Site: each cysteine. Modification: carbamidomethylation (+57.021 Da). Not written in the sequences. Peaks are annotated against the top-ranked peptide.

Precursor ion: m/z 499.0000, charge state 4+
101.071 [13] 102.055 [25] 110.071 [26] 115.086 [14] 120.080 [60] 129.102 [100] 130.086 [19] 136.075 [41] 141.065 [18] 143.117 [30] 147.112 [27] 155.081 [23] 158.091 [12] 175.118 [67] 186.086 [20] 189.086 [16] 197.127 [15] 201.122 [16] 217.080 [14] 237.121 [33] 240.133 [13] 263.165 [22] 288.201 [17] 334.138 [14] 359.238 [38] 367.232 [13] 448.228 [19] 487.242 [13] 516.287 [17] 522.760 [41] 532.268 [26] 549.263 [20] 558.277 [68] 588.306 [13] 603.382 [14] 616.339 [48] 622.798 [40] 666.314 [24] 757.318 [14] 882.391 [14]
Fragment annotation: 102.055 [imm E] | 120.080 [imm F] | 158.091 [y1-NH3] | 175.118 [y1] | 288.201 [y2] | 334.138 [int. FAD] | 359.238 [y3] | 487.242 [y8^2+] | 522.760 [y9^2+] | 549.263 [b5] | 558.277 [y10^2+] | 588.306 [y5] | 622.798 [y11^2+] | 666.314 [y12^2+]
Peptide: SKFADLSEAANRN(+0.98)NDALR
Certainty: 70%
Also possible: SKFADLSEAAN(+0.98)RNNDALR, probability 25%
Positional isomers that this scan does not fully resolve.
Source protein: Vimentin (VIM, P08670)
Species: Homo sapiens

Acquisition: Biological source: Homo sapiens. The protein sample was treated with trypsin for digestion. Fragmented by HCD.